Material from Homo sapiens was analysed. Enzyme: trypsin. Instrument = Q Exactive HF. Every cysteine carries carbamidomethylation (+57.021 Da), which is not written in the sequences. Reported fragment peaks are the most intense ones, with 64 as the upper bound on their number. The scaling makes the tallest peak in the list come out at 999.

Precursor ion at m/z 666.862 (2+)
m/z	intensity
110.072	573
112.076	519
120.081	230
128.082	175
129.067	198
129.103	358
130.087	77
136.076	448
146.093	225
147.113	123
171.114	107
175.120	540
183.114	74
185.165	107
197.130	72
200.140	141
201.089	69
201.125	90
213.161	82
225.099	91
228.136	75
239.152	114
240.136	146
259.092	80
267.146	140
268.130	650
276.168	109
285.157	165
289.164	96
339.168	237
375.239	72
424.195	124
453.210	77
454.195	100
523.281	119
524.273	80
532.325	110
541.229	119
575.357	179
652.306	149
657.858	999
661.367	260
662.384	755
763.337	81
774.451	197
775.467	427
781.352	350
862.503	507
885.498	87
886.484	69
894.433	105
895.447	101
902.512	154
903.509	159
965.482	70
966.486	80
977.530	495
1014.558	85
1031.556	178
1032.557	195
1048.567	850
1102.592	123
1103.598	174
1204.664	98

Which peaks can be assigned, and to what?
175.120 = y1 +R; 276.168 = y2 +T; 375.239 = y3 +V; 575.357 = y5 +SL; 662.384 = y6 +S; 775.467 = y7 +L; 862.503 = y8 +S; 977.530 = y9 +D; 1048.567 = y10 +A; 1204.664 = y11 +K(fo); 285.157 = b2 +QK(fo); 267.146 = b2-H2O; 268.130 = b2-NH3; 339.168 = b3-NH3; 453.210 = b4-H2O; 454.195 = b4-NH3; 541.229 = b5-NH3; 657.858 = precursor-H2O++; 183.114 = internal-SL-H2O; 185.165 = internal-LV-CO; 200.140 = internal-K(fo)A-CO; 201.125 = internal-SL; 213.161 = internal-LV; 228.136 = internal-K(fo)A

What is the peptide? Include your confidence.
* QK(fo)ADSLSSLVTR (0.90)

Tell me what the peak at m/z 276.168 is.
That's y2 at m/z 276.168, in other words the last 2 residues (TR), charge 1+.

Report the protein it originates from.
Laminin subunit gamma-2 (LAMC2, Q13753), residues 876 to 887.

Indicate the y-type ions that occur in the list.
y1, y2, y3, y5, y6, y7, y8, y9, y10 and y11.